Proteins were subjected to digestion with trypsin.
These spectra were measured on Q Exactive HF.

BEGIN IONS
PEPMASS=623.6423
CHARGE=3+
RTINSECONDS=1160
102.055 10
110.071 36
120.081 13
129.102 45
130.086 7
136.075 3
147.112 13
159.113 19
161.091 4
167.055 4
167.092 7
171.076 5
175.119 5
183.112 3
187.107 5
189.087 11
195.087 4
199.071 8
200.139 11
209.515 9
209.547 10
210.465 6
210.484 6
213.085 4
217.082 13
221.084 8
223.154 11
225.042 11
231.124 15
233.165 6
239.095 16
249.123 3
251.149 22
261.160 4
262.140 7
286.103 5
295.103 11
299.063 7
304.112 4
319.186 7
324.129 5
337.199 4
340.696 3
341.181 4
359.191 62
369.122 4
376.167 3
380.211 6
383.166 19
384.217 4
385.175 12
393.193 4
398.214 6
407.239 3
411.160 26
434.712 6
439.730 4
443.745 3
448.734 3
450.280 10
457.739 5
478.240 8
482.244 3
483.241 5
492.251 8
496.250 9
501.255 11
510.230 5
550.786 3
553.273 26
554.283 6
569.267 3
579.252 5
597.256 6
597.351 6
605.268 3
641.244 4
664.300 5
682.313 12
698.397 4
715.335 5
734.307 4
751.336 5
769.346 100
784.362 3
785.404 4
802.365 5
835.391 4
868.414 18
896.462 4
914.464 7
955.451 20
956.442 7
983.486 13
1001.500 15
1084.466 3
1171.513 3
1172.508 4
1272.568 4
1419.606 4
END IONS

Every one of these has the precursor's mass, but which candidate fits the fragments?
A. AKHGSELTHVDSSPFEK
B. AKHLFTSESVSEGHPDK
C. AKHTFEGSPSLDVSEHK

Answer B: AKHLFTSESVSEGHPDK.

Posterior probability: 0.99
What each peak is:
  102.06 E immonium
  110.07 H immonium
  120.08 F immonium
  129.10 y1-H2O
  130.09 y1-NH3
  147.11 y1
  159.11 internal-SV-CO
  161.09 internal-TS-CO
  167.09 internal-GH-CO
  171.08 internal-TS-H2O
  183.11 b2-NH3
  187.11 internal-SV
  189.09 internal-TS
  195.09 internal-GH
  199.07 internal-SE-H2O
  200.14 b2
  213.09 internal-PD
  217.08 internal-SE
  223.15 internal-HL-CO
  233.17 internal-LF-CO
  249.12 internal-FT
  251.15 internal-HL
  261.16 internal-LF
  262.14 y2
  286.10 internal-SES-H2O
  304.11 internal-SES
  319.19 b3-H2O
  324.13 internal-EGH
  337.20 b3
  340.70 b6-H2O²⁺
  341.18 y3-H2O
  359.19 y3
  376.17 y7-H2O²⁺
  384.22 b7-H2O²⁺
  385.18 y7²⁺
  398.21 internal-HLF
  411.16 internal-SEGH
  434.71 y8²⁺
  448.73 b8-H2O²⁺
  450.28 b4
  457.74 b8²⁺
  478.24 y4-H2O
  492.25 b9-H2O²⁺
  496.25 y4
  501.26 b9²⁺
  550.79 b10²⁺
  553.27 y5
  597.35 b5
  664.30 y6-H2O
  682.31 y6
  698.40 b6
  751.34 y7-H2O
  769.35 y7
  835.39 y15²⁺
  868.41 y8
  896.46 b8-H2O
  914.46 b8
  955.45 y9
  983.49 b9-H2O
  1001.50 b9
  1171.51 y11
  1172.51 y11+i
  1272.57 y12